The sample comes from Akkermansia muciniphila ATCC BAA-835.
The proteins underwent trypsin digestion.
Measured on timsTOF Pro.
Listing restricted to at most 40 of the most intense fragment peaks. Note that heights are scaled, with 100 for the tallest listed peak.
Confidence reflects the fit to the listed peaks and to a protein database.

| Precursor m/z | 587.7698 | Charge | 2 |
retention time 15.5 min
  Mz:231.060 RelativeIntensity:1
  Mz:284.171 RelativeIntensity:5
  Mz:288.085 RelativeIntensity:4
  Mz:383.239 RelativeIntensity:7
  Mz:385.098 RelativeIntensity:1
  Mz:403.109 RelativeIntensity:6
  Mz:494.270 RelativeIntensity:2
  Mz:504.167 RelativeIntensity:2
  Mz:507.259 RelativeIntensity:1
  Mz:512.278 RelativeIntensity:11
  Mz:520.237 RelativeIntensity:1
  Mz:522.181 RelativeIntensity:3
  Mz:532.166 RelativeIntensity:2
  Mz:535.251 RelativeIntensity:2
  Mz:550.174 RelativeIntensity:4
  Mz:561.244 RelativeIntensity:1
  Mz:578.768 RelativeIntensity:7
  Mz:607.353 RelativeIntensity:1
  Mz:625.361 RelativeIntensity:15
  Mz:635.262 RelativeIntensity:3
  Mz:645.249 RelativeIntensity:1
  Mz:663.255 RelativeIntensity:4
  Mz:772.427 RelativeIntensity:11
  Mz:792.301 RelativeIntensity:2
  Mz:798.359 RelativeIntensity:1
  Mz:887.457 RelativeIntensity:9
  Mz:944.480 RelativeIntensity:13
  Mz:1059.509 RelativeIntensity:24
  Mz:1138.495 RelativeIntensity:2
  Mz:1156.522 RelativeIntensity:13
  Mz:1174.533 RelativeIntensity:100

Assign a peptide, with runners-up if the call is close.
1. DDGDFLEVHK - 99%

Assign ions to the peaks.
{"231.060": "b(2)", "284.171": "y(2)", "288.085": "b(3)", "383.239": "y(3)", "385.098": "b(4)-H2O", "403.109": "b(4)", "494.270": "y(4)-H2O", "512.278": "y(4)", "522.181": "a(5)", "532.166": "b(5)-H2O", "550.174": "b(5)", "578.768": "precursor-H2O²⁺", "607.353": "y(5)-H2O", "625.361": "y(5)", "635.262": "a(6)", "645.249": "b(6)-H2O", "663.255": "b(6)", "772.427": "y(6)", "792.301": "b(7)", "887.457": "y(7)", "944.480": "y(8)", "1059.509": "y(9)", "1174.533": "precursor"}

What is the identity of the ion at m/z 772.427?
Assignment for m/z 772.427: y(6), i.e. the last 6 residues (FLEVHK), charge 1+.